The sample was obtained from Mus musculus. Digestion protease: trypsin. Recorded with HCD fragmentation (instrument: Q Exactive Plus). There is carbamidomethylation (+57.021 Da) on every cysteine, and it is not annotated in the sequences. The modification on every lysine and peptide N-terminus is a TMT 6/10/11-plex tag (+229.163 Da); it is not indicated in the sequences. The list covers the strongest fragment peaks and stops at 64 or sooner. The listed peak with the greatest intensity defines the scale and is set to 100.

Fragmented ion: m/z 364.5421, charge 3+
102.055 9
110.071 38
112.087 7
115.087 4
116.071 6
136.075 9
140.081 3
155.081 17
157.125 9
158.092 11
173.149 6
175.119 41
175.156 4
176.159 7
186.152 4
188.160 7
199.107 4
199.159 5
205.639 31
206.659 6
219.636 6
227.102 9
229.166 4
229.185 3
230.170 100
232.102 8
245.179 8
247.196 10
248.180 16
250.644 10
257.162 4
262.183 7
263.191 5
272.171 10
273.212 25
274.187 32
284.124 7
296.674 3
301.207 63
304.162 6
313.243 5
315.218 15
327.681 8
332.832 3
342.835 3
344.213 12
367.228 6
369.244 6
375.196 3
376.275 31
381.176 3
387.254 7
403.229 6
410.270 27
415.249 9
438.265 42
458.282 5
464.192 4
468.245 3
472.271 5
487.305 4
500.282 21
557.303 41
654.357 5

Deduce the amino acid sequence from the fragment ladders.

Charge 3+ and m/z 364.5421 put the neutral mass of the precursor at 1090.604 Da.

y ions, from the C-terminus, starting at water plus a proton (19.018):
y1 175.119: +156.101 = R
y2 274.187: +99.068 = V
y3 403.229: +129.042 = E
y4 500.282: +97.053 = P
y5 557.303: +57.021 = G
y6 654.357: +97.054 = P
Intact peptide (MH+) less the final y ion: 437.25 = a gap that could be A + H, after taking off the terminal +229.16

b series from the N-terminal end, starting value H+ (1.007):
b1 301.207: +300.200 = A with the terminal +229.16
b2 438.265: +137.058 = H

The match is the peptide AHPGPEVR. Its calculated mass is 1090.609 Da.

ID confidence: secure
Interpreted peaks: {"y1": 175.119, "y2": 274.187, "y3": 403.229, "y4": 500.282, "y4^2": 250.644, "y5": 557.303, "y6": 654.357, "y6^2": 327.681, "b1": 301.207, "b2": 438.265, "b2^2": 219.636, "b4^2": 296.674, "y1-17": 158.092, "y2-17": 257.162, "a1": 273.212, "a2": 410.270, "internal-PG": 155.081, "internal-PE-28": 199.107, "internal-PE": 227.102, "internal-GPE": 284.124, "internal-PGPE": 381.176, "imm E": 102.055, "imm H": 110.071, "imm R-17": 112.087, "whole tag": 230.170}